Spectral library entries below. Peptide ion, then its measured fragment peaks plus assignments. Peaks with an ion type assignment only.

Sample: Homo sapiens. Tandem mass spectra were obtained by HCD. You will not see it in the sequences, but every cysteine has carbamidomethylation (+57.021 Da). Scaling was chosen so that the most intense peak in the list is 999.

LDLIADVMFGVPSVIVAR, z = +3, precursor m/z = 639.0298
157.097(42)(int GV)  167.081(26)(int PS-H2O)
169.097(45)(int SV-H2O)  175.119(61)(y1)
185.092(58)(int PS)  187.108(52)(int SV)
199.180(25)(int LI-CO)  201.123(35)(a2)
205.097(25)(int FG)  215.103(28)(int DV)
227.175(22)(int LI)  229.117(64)(b2)
266.150(34)(int VPS-H2O)  284.160(41)(int VPS)
286.139(29)(int ADV)  300.154(28)(int IAD)
336.137(22)(int MFG)  342.202(98)(b3)
345.224(39)(y3)  371.234(244)(y7 2+)
397.247(27)(int PSVI)  413.239(36)(int DLIA)
458.308(108)(y4)  557.376(114)(y5)
623.341(23)(b6-H2O)  641.351(41)(b6)
644.409(219)(y6)  723.452(30)(y7-H2O)
740.417(58)(b7)  741.460(999)(y7)
871.454(47)(b8)  897.550(129)(y9)
1044.619(73)(y10)  1075.544(26)(b10)
Match probability: 98%

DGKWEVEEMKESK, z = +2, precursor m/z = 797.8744
129.102(999)(y1-H2O)  147.113(85)(y1)
186.123(123)(int GK)  234.145(216)(y2)
283.140(248)(b3-H2O)  301.150(145)(b3)
345.175(86)(y3-H2O)  363.187(102)(y3)
487.228(246)(b4)  491.282(108)(y4)
616.271(130)(b5)  622.318(106)(y5)
711.849(98)(y11 2+)  715.341(119)(b6)
740.361(171)(y12 2+)  751.363(145)(y6)
788.867(141)(p-H2O 2+)  880.403(216)(y7)
979.474(300)(y8)  1090.506(76)(y9-H2O)
1108.516(396)(y9)  1294.597(484)(y10)
1361.614(69)(b11)
Match probability: 99%